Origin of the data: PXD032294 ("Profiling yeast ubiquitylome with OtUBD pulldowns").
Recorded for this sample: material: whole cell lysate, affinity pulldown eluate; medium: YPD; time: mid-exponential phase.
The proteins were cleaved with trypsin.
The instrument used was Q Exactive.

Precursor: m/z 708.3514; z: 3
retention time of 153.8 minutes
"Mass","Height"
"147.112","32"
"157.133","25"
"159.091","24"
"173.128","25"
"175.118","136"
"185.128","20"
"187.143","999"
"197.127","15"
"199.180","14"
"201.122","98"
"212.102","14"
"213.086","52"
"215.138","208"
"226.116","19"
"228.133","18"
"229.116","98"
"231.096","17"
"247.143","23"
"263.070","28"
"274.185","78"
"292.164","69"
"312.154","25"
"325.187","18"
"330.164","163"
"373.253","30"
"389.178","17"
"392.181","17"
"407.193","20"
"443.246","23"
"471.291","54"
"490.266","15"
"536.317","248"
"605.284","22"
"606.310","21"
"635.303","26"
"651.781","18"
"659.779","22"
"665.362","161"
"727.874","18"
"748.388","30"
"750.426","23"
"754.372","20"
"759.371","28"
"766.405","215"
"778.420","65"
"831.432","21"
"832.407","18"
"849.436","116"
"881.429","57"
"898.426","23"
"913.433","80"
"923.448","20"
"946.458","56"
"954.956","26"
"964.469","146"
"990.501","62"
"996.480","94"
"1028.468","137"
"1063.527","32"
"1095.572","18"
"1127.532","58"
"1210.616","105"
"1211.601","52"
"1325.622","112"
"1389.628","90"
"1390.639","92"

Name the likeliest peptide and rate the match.
* TLDLYKDFVDM[Oxidation]TEYVVR (prob. 0.99)

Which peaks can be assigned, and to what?
  175.118 y1 +R
  274.185 y2 +V
  373.253 y3 +V
  536.317 y4 +Y
  665.362 y5 +E
  766.405 y6 +T
  913.433 y7 +M[Oxidation]
  1028.468 y8 +D
  1127.532 y9 +V
  1389.628 y11 +DF
  759.371 y12^2+ +K
  954.956 y15^2+ +DLY
  215.138 b2 +TL
  330.164 b3 +D
  443.246 b4 +L
  606.310 b5 +Y
  849.436 b7 +KD
  1095.572 b9 +FV
  748.388 y6-H2O
  964.469 y8-CH4SO
  1325.622 y11-CH4SO
  197.127 b2-H2O
  312.154 b3-H2O
  831.432 b7-H2O
  832.407 b7-NH3
  187.143 a2
  201.122 internal LD-CO
  213.086 internal TE-H2O
  229.116 internal LD
  231.096 internal TE
  247.143 internal FV
  263.070 internal DM[Oxidation]
  292.164 internal YK
  392.181 internal DLY
  407.193 internal YKD
  490.266 internal KDFV
  1390.639 y11 M+1

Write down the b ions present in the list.
b2, b3, b4, b5, b7 and b9.

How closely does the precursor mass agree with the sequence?
m/z calculated: 708.3504. Resulting error: +1.5 ppm.